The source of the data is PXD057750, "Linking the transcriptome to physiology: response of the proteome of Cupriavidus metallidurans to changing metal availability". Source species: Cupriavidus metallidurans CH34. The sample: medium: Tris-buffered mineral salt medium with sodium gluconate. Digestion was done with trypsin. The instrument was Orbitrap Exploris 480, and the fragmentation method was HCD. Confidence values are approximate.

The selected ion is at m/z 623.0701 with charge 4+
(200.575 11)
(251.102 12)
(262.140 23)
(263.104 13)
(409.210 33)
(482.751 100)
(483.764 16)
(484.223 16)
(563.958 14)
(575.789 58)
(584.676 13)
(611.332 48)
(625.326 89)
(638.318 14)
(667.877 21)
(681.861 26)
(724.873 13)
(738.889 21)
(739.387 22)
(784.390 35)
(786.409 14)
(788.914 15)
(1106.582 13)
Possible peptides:
1. VDRPGARPDWVINQTFDLFDK (prob. 90%)
Calculated mass: 2488.2499 Da
Species: Cupriavidus metallidurans
Order not shown by the fragments: V1-D9, Q14-T15, F16-L18, D20-K21
Peak annotations:
| m/z | ion |
|---|---|
| 262.140 | y2 |
| 263.104 | internal FD |
| 409.210 | y3 |
| 482.751 | b9²⁺ |
| 575.789 | b10²⁺ |
| 625.326 | b11²⁺ |
| 681.861 | b12²⁺ |
| 738.889 | b13²⁺ |
| 739.387 | b13²⁺ iso1 |
| 784.390 | y6 |